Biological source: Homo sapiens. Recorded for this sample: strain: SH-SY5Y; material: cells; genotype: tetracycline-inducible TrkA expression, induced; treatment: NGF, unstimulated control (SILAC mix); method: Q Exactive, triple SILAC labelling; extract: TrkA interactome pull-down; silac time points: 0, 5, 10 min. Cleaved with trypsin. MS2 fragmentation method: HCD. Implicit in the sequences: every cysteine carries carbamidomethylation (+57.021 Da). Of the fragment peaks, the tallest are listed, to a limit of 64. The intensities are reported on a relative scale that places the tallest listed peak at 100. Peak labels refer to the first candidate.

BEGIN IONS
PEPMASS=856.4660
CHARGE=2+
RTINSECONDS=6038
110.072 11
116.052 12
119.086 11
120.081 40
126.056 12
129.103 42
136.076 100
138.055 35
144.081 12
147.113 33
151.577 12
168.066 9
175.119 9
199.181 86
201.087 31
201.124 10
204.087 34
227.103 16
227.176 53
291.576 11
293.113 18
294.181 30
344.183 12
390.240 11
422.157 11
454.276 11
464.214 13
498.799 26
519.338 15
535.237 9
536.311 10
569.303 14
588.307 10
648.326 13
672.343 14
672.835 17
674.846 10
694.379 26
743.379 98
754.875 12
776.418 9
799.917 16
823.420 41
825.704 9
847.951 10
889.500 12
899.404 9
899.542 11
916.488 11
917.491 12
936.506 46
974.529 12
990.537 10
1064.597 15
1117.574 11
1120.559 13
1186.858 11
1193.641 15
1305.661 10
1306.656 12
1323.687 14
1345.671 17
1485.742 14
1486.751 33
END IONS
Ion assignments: y1 (147.113), y2 (294.181), y4 (536.311), y6 (694.379), y7 (823.420), y8 (936.506), y9 (1064.597), y10 (1193.641), y12 (1485.742), y12²⁺ (743.379), y13²⁺ (799.917), b2 (227.176), b3 (390.240), b5 (648.326), b6 (776.418), b7 (889.500), b11 (1305.661), y1-H2O (129.103), a2 (199.181), precursor-NH3²⁺ (847.951), int(EA) (201.087), int(YE) (293.113), int(YEE) (422.157), int(IYEE) (535.237), imm F (120.081), imm Y (136.076), b11 13C (1306.656)
Best hit: LIYEEKLEASELFK 99%
Formula: C80H126N16O25
Calculated monoisotopic mass: 1710.9080 Da
Precursor error: +5.5 ppm
Cleavages seen: 12 of 13
From protein: Unconventional myosin-Ib (MYO1B, O43795)
Protein positions: 936-949
Neutral mass: 1710.917 Da